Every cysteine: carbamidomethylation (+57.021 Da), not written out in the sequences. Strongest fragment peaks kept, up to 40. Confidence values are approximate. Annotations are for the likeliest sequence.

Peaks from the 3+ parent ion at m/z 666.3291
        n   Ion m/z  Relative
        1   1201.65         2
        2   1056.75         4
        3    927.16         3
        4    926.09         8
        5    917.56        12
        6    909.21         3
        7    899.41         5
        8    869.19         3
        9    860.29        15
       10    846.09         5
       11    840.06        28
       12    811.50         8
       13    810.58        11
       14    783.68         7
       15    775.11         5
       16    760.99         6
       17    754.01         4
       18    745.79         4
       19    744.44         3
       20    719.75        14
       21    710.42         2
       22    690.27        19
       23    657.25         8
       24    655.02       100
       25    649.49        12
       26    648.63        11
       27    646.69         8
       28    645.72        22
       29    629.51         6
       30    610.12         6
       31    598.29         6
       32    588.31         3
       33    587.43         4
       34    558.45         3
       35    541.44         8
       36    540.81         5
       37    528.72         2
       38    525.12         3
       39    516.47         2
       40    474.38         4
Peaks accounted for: y6 690.27 | y9^2 540.81 | y10^2 598.29 | y11^2 655.02 | y12^2 719.75 | y14^2 840.06 | b7-18 899.41 | b13-18^2 810.58 | b14-18^2 or b14-17^2 860.29 | b7 or b15-17^2 917.56 | b15^2 or y15-18^2 926.09
Possible sequences:
- QW[+3.9949]LQEIDRYASENVNK, 85%
Molecular formula: C86H133N25O30
Precursor mass error: +0.2 ppm
Share of listed intensity explained: 58%
Backbone bonds with an ion: 6 of 15
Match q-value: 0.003
Precursor neutral mass: 1995.965 Da

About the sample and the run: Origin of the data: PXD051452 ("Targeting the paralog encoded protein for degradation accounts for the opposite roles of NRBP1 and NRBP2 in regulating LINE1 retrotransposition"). Origin (species): Homo sapiens. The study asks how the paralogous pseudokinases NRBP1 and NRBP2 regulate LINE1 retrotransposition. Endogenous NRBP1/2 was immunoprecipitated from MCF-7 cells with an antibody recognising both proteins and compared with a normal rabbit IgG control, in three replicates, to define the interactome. Conditions of this sample: strain: MCF-7; material: cells; extract: immunoprecipitate, in-gel trypsin digest. The protease used was trypsin. The fragment scans are low resolution (about ±0.5 m/z).